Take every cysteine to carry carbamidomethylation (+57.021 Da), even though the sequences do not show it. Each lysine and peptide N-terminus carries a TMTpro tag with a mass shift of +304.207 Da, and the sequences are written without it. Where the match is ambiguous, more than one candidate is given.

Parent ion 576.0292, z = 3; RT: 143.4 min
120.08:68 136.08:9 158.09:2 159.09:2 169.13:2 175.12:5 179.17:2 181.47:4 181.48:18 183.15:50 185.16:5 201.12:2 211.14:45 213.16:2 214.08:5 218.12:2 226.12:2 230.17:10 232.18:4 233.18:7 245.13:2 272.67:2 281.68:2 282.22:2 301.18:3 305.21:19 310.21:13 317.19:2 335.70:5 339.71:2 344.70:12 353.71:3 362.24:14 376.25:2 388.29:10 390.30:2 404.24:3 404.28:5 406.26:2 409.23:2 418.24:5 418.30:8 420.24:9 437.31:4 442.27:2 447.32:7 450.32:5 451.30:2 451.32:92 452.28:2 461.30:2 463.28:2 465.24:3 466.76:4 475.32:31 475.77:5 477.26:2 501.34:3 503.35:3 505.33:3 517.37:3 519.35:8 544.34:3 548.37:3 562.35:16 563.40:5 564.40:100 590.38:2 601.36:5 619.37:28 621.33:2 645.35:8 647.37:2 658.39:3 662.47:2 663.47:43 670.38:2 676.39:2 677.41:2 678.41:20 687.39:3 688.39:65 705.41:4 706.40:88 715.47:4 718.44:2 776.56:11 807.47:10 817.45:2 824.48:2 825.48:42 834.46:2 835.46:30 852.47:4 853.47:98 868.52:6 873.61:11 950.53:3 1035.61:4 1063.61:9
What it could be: {"GLSGSFPLVLK": "99%"}
Modifications: only the fixed ones
Formula: C69[13C]14H138N14[15N]4O20
Calculated mass: 1725.0686 Da
Error: -1.6 ppm
Share of listed intensity explained: 77%
Cleavages seen: 10 of 10
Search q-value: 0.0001
Observed mass: 1725.066 Da
Labelled peaks: 120.08 [imm(F)], 183.15 [int(PL-CO)], 185.16 [int(LV-CO)], 201.12 [int(LS)], 211.14 [int(PL)], 213.16 [int(LV)], 245.13 [int(FP)], 305.21 [whole tag], 310.21 [int(PLV)], 362.24 [b1], 437.31 [y5++], 447.32 [a2], 451.32 [y1], 475.32 [b2], 544.34 [b3-H2O], 562.35 [b3], 564.40 [y2], 601.36 [b4-H2O], 619.37 [b4], 663.47 [y3], 678.41 [a5], 688.39 [b5-H2O], 706.40 [b5], 776.56 [y4], 825.48 [a6], 835.46 [b6-H2O], 853.47 [b6], 873.61 [y5], 950.53 [b7], 1035.61 [a8], 1063.61 [b8]

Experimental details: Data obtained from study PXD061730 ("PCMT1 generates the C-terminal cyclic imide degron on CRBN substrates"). Species in the dataset: Homo sapiens and Mus musculus. The peptides come from proteins digested with trypsin. Instrument = Orbitrap Eclipse; fragmentation = HCD.